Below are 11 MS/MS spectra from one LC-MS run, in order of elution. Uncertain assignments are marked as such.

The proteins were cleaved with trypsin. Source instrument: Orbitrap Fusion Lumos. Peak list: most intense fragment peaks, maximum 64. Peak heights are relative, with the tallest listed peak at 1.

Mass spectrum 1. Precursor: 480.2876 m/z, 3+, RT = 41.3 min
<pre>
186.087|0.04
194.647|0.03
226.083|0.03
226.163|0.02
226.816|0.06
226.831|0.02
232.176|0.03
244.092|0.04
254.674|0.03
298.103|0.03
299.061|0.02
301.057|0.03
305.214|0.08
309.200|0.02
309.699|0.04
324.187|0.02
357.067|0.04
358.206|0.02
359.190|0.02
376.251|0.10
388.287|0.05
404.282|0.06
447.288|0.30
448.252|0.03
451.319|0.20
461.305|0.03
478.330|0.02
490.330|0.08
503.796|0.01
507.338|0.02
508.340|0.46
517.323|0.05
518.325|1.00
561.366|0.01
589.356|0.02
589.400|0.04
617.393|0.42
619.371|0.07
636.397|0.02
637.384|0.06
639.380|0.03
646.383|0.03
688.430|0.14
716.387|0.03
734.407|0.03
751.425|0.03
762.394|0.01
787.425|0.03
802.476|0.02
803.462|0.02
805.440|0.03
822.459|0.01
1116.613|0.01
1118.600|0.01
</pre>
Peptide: (tmtpro)-AAAVANQ(deam)GK(tmtpro), probability 90% or (tmtpro)-AAAVAN(deam)QGK(tmtpro), probability 5%
Too few site-determining ions to place the modification firmly.
Elemental formula: C50[13C]14H109N13[15N]4O19
Monoisotopic mass: 1437.8437 Da
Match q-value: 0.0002
Residues whose order the peaks leave open: none
Peak labels for the leading candidate: 186.09 AN internal, 226.16 y1++, 244.09 NQ(deam) internal, 254.67 y2++, 305.21 whole tag, 376.25 b1+, 447.29 b2+, 451.32 y1+, 490.33 a3+, 508.34 y2+, 518.33 b3+, 589.40 a4+, 617.39 b4+, 619.37 y3-H2O+, 637.38 y3+, 688.43 b5+, 751.43 y4+, 802.48 b6+, 805.44 y5-NH3+, 822.46 y5+

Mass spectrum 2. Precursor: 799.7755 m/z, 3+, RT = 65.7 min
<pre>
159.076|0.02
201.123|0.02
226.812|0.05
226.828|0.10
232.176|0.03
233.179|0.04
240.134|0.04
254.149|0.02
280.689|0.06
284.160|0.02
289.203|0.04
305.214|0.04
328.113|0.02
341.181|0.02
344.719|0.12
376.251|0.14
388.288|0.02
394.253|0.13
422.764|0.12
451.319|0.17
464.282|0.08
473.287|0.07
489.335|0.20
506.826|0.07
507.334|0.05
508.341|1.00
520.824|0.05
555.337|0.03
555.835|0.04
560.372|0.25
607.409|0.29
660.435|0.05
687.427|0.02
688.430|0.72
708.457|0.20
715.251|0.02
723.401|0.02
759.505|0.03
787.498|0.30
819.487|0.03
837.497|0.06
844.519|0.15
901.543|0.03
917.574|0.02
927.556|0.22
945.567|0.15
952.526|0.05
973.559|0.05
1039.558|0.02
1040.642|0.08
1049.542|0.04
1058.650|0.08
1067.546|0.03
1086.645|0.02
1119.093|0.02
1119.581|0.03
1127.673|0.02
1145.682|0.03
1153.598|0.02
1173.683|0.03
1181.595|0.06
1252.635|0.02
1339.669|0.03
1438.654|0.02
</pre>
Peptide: (tmtpro)-AIAQVGTISANS(fo)DETVGK(tmtpro), probability 90%
Elemental formula: C90[13C]14H175N23[15N]4O36
Monoisotopic mass: 2396.3044 Da
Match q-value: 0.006
Residues whose order the peaks leave open: none
Peak labels: 159.08 GT internal, 201.12 IS internal, 305.21 whole tag, 376.25 b1+, 451.32 y1+, 489.34 b2+, 508.34 y2+, 560.37 b3+, 607.41 y3+, 660.44 a4+, 688.43 b4+, 708.46 y4+, 759.51 a5+, 787.50 b5+, 819.49 y5-H2O+, 837.50 y5+, 844.52 b6+, 917.57 a7+, 927.56 b7-H2O+, 945.57 b7+, 952.53 y6+, 1040.64 b8-H2O+, 1049.54 y7-H2O+, 1058.65 b8+, 1067.55 y7+, 1127.67 b9-H2O+, 1145.68 b9+, 1181.60 y8+, 1252.64 y9+, 1339.67 y10+

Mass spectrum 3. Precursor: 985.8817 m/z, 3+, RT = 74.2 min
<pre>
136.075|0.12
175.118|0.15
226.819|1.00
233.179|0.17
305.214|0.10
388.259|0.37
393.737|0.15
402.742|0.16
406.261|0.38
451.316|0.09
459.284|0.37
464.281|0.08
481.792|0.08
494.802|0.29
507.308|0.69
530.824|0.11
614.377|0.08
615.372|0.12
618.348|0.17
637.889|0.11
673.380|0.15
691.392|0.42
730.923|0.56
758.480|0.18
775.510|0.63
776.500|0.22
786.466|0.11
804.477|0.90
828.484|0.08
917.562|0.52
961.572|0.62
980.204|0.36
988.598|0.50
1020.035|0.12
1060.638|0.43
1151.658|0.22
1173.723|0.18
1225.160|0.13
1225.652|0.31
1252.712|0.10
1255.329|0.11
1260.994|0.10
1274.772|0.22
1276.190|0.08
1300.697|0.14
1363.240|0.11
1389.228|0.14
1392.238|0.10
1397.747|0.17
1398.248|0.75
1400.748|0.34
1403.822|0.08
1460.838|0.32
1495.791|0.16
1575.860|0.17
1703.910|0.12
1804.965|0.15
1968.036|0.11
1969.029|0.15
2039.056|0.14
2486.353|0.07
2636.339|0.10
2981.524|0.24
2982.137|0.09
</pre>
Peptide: (tmtpro)-TTPSIIAYTQDGETLVGQ(deam)PAK(tmtpro)R, probability 98%
Elemental formula: C118[13C]14H217N29[15N]4O42
Monoisotopic mass: 2954.6210 Da
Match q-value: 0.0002
Residues whose order the peaks leave open: P3-S4, G17-Q18, P19-K21
Peak labels: 136.08 imm(Y), 175.12 y1+, 305.21 whole tag, 388.26 y4++, 406.26 b1+, 507.31 b2+, 530.82 y7++, 637.89 y9++, 673.38 b4-H2O+, 691.39 b4+, 730.92 y11++, 758.48 y4-NH3+, 775.51 y4+, 786.47 b5-H2O+, 804.48 b5+, 917.56 b6+, 961.57 y6+, 980.20 precursor-NH3+++, 988.60 b7+, 1020.04 y16++, 1060.64 y7+, 1151.66 b8+, 1173.72 y8+, 1225.16 y20++, 1225.65 y20++ M+1, 1252.71 b9+, 1274.77 y9+, 1403.82 y10+, 1460.84 y11+, 1495.79 b11+, 1575.86 y12+, 1703.91 y13+, 1804.97 y14+, 1968.04 y15+, 1969.03 y15+ M+1, 2039.06 y16+

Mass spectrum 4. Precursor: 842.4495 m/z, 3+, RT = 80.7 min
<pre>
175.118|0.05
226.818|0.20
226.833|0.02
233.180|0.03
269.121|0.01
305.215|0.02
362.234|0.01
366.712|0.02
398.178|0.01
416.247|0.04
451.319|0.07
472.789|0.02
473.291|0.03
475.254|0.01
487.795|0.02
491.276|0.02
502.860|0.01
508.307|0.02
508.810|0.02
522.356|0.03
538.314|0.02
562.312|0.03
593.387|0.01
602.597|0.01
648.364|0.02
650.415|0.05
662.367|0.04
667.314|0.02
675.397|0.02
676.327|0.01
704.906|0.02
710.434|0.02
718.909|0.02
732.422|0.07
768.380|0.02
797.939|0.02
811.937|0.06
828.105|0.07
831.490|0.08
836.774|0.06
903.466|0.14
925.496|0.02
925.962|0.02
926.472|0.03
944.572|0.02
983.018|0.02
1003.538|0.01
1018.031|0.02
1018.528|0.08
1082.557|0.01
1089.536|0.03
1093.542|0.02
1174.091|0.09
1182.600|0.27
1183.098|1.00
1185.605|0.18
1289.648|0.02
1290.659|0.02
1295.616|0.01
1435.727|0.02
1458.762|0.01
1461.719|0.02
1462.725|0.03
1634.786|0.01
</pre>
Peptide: no reliable match

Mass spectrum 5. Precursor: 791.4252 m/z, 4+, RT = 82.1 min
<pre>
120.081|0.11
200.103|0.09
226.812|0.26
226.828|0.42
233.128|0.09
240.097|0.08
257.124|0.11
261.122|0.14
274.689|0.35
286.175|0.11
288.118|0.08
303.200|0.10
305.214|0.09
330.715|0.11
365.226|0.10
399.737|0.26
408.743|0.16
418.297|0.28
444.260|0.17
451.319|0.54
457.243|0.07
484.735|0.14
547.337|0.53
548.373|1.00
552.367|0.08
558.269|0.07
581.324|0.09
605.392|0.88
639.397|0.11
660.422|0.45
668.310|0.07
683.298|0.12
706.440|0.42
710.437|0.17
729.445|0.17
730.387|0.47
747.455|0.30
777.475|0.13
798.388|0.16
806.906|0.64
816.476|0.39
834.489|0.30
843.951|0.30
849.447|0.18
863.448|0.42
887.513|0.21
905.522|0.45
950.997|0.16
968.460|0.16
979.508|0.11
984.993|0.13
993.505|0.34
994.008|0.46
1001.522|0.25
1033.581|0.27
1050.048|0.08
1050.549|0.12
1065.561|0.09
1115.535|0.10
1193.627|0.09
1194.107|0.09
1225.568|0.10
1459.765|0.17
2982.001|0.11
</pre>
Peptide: not identified

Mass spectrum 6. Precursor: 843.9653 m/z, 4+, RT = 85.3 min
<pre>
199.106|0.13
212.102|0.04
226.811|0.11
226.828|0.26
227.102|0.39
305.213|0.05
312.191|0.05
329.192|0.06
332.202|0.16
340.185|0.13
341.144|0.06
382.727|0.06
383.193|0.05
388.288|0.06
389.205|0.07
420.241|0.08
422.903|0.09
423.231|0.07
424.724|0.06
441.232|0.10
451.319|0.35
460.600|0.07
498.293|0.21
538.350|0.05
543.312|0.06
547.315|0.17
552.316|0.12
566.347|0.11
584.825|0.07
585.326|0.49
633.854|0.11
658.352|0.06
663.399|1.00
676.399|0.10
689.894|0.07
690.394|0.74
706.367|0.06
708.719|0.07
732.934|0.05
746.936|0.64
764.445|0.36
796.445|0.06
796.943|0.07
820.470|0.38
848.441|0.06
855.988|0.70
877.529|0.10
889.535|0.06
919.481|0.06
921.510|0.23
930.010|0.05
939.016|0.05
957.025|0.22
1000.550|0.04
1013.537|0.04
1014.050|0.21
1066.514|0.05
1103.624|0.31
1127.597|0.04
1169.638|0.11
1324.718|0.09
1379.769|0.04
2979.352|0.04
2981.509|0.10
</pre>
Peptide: (tmtpro)-DMAK(tmtpro)DPIIFAMANP(ox)EPEITPDK(tmtpro) picked at isotope +1, probability 90%
Elemental formula: C132[13C]21H246N28[15N]6O45S2
Monoisotopic mass: 3370.7974 Da
Residues whose order the peaks leave open: M2-D5, P14-E15, P16-E17
Peak labels: 199.11 TP internal, 227.10 EP internal, 305.21 whole tag, 312.19 ITP internal, 332.20 y3++, 340.19 PEI internal, 382.73 y4++, 420.24 b1+, 441.23 PEIT internal, 451.32 y1+, 543.31 y7-H2O++, 552.32 y7++, 566.35 y2+, 585.33 b5++, 633.85 b6++, 663.40 y3+, 690.39 b7++, 746.94 b8++, 764.45 y4+, 820.47 b9++, 855.99 b10++, 877.53 y5+, 921.51 b11++, 957.03 b12++, 1014.05 b13++, 1103.62 y7+, 1169.64 b5+, 1379.77 b7+

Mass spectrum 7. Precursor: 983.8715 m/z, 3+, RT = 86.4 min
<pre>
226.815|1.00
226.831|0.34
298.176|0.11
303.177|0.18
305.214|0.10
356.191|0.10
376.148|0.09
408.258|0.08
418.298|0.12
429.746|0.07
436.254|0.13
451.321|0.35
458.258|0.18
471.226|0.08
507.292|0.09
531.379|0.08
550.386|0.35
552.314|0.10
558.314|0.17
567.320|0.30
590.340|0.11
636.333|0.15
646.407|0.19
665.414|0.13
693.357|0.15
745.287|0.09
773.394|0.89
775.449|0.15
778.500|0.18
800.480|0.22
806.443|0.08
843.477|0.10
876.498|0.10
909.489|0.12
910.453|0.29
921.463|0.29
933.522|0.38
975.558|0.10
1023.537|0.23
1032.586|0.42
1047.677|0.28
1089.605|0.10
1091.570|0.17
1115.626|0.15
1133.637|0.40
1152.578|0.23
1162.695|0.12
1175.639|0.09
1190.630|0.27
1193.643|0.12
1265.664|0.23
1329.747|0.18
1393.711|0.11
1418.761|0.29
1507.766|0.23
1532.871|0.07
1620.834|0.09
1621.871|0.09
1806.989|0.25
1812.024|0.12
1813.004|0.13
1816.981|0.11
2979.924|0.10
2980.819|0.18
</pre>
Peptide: (tmtpro)-LIDETGVTPVINQIELHPLMQ(deam)QR, probability 90%
Elemental formula: C124[13C]7H218N32[15N]2O40S
Monoisotopic mass: 2948.5966 Da
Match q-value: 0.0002
Residues whose order the peaks leave open: P9-V10, P18-Q21, Q22-R23
Peak labels: 298.18 VTP internal, 303.18 y2+, 305.21 whole tag, 356.19 INQ internal, 418.30 b1+, 471.23 PLMQ(deam) internal, 531.38 b2+, 552.31 PVINQ internal, 646.41 b3+, 773.39 y6+, 775.45 b4+, 876.50 b5+, 910.45 y7+, 933.52 b6+, 1023.54 y8+, 1032.59 b7+, 1115.63 b8-H2O+, 1133.64 b8+, 1152.58 y9+, 1265.66 y10+, 1329.75 b10+, 1393.71 y11+, 1507.77 y12+, 1620.83 y13+, 1816.98 y15+

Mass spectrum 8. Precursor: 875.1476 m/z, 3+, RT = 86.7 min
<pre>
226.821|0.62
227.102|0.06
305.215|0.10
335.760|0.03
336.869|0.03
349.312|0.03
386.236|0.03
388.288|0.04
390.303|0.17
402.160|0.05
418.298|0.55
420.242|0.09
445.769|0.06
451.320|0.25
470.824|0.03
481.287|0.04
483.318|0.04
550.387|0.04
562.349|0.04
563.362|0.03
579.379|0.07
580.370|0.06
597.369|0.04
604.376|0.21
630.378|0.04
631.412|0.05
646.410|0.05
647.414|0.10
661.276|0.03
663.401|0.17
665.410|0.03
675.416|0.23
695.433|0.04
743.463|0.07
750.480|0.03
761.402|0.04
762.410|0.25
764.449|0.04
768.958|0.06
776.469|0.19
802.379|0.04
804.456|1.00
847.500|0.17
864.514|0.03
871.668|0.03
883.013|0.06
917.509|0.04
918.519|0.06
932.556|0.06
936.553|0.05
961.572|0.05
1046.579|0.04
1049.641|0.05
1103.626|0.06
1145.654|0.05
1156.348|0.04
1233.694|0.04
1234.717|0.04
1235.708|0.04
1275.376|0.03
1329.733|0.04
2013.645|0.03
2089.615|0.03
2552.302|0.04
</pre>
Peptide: (tmtpro)-DPIIFAM(ox)ANPEPEITPDK(tmtpro) picked at isotope +1, probability 80% or (tmtpro)-DPIIFAM(ox)AN(deam)PEPEITPDK(tmtpro), probability 5% or none of these, probability 15%
A deamidated peptide is hard to tell from a heavier isotope of the unmodified one.
Peak labels for the leading candidate: 305.22 whole tag, 420.24 b1+, 451.32 y1+, 630.38 b3+, 663.40 y3+, 743.46 b4+, 764.45 y4+, 961.57 b6+, 1103.63 y7+, 1329.73 y9+

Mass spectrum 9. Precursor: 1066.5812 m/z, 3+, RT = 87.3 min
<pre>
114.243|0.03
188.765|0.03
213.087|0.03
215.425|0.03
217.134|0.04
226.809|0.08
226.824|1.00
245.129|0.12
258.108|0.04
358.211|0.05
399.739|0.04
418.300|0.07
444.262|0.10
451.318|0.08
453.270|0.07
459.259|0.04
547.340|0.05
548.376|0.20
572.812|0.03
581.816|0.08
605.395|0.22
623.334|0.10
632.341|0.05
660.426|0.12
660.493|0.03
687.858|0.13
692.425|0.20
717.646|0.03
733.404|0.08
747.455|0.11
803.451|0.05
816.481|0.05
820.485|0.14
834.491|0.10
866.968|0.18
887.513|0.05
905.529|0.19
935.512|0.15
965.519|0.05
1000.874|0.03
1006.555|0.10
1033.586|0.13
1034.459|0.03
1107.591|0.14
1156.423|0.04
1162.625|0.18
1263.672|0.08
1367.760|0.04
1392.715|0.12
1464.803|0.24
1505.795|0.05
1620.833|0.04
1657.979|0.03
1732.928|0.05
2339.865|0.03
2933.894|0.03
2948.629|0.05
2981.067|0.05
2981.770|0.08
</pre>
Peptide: (tmtpro)-IELSSAQETEINLPFITADQSGPK(tmtpro) picked at isotope +1, probability 99%
Elemental formula: C129[13C]14H232N30[15N]4O47
Monoisotopic mass: 3195.7160 Da
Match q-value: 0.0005
Residues whose order the peaks leave open: N12-L13, F15-I16
Peak labels: 217.13 PF-CO internal, 245.13 PF internal, 258.11 QE internal, 358.21 LPF internal, 418.30 b1+, 451.32 y1+, 459.26 y6-H2O++, 547.34 b2+, 548.38 y2+, 605.40 y3+, 660.43 b3+, 692.43 y4+, 747.46 b4+, 803.45 y5-NH3+, 816.48 b5-H2O+, 820.49 y5+, 834.49 b5+, 887.51 b6-H2O+, 905.53 b6+, 935.51 y6+, 1006.56 y7+, 1033.59 b7+, 1107.59 y8+, 1162.63 b8+, 1263.67 b9+, 1367.76 y10+, 1392.72 b10+, 1464.80 y11+, 1505.80 b11+, 1732.93 b13+

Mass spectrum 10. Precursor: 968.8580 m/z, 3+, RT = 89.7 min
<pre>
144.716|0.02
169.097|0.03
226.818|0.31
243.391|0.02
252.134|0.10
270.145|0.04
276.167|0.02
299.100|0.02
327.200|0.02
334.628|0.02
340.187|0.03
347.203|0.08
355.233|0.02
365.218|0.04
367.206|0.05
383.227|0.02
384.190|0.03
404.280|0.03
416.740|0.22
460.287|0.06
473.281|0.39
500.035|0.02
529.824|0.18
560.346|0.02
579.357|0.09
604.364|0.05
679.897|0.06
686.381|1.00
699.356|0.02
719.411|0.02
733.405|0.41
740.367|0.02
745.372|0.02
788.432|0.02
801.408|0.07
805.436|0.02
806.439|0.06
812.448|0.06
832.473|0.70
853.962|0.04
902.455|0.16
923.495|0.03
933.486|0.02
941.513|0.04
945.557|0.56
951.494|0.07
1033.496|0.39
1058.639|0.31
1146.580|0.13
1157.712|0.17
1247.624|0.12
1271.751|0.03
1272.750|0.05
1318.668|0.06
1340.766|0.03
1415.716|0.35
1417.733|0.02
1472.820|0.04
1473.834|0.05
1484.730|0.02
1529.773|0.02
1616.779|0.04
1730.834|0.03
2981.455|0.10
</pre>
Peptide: (tmtpro)-EGLEVILVNSNP(ox)ATIMTDPEIATR picked at isotope +1, probability 90%
Elemental formula: C119[13C]7H212N30[15N]2O43S
Monoisotopic mass: 2902.5282 Da
Residues whose order the peaks leave open: E1-L3, S10-N11, P19-E20, T23-R24
Peak labels: 276.17 y2+, 327.20 LVN internal, 340.19 PEI internal, 347.20 y3+, 460.29 y4+, 604.36 b3+, 686.38 y6+, 733.41 b4+, 801.41 y7+, 832.47 b5+, 902.46 y8+, 945.56 b6+, 1033.50 y9+, 1058.64 b7+, 1146.58 y10+, 1157.71 b8+, 1247.62 y11+, 1271.75 b9+, 1272.75 b9+ M+1, 1318.67 y12+, 1340.77 b10-H2O+, 1472.82 b11+, 1473.83 b11+ M+1

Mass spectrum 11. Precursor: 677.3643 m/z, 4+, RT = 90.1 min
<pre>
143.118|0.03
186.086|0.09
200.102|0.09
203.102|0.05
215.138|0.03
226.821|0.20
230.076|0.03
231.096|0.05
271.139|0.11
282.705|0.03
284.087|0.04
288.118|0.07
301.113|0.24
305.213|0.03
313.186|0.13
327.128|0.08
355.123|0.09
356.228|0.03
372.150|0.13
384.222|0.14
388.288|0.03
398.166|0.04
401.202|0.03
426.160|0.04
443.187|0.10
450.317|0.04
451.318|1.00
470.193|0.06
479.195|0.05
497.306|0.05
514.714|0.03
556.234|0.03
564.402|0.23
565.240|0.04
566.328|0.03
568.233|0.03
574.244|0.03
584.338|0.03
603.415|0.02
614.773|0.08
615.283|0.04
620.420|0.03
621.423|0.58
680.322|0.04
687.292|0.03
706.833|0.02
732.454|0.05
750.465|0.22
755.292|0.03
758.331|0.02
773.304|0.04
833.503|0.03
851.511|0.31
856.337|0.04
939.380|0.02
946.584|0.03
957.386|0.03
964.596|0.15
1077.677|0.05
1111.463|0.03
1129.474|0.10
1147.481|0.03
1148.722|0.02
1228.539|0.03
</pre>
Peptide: ANDAAGDGTTTATVLAQAIITEGLK(tmtpro), probability 99%
Elemental formula: C109[13C]7H197N29[15N]2O42
Monoisotopic mass: 2705.4408 Da
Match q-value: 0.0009
Residues whose order the peaks leave open: A1-N2, G6-T9, T10-T13, V14-Q17
Peak labels: 186.09 b2+, 200.10 AQ internal, 203.10 TT internal, 215.14 IT internal, 230.08 ND internal, 231.10 TE internal, 271.14 AQA internal, 282.71 y2++, 284.09 b3-NH3+, 288.12 TEG internal, 301.11 b3+, 305.21 whole tag, 313.19 LAQ internal, 355.12 b4-NH3+, 372.15 b4+, 384.22 LAQA internal, 401.20 ITEG internal, 426.16 b5-NH3+, 443.19 b5+, 451.32 y1+, 564.40 y2+, 603.42 y3-H2O+, 621.42 y3+, 732.45 y4-H2O+, 750.47 y4+, 755.29 b9-H2O+, 773.30 b9+, 833.50 y5-H2O+, 851.51 y5+, 856.34 b10-H2O+, 946.58 y6-H2O+, 957.39 b11-H2O+, 964.60 y6+, 1077.68 y7+, 1129.47 b13-H2O+, 1147.48 b13+, 1148.72 y8+, 1228.54 b14-H2O+